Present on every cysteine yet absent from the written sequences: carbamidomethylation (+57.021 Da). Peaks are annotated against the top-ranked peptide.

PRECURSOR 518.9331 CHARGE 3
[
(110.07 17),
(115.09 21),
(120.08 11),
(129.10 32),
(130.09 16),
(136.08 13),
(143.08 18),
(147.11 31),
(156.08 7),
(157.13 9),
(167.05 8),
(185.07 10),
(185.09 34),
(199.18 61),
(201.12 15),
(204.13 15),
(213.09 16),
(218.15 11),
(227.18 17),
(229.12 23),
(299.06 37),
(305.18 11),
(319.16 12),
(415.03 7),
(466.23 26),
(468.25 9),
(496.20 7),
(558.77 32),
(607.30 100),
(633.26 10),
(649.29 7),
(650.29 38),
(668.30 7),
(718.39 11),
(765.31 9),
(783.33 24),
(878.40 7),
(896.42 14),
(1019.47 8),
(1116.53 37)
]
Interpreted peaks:
147.11  y1 +K
218.15  y2 +A
305.18  y3 +S
468.25  y4 +Y
718.39  y6 +HL
1116.53  y10
558.77  y10++
607.30  y11++ +P
227.18  b2 +IL
129.10  y1-H2O
130.09  y1-NH3
201.12  y2-NH3
199.18  a2
185.09  internal-DP-CO
213.09  internal-DP
229.12  internal-LD
496.20  internal-PPDAD
633.26  internal-PPDADH
649.29  internal-PDADHL
110.07  imm H
136.08  imm Y
Match: ILDPPDADHLYSAK 99%
Mods: none
Molecular formula: C70H107N17O23
Theoretical neutral mass: 1553.7726 Da
Error: +3.1 ppm
Share of listed intensity explained: 64%
Backbone bonds with an ion: 8 of 13
Protein: Cell division cycle and apoptosis regulator protein 1 (CCAR1, Q8IX12)
Neutral mass: 1553.777 Da
Stretches of unproven order: P5-D8, H9-L10

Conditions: Material from Homo sapiens was analysed. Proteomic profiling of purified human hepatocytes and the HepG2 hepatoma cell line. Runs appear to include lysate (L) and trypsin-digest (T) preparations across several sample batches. Sample conditions: method: Q Exactive, LC-MS/MS. Fragmentation mode: HCD.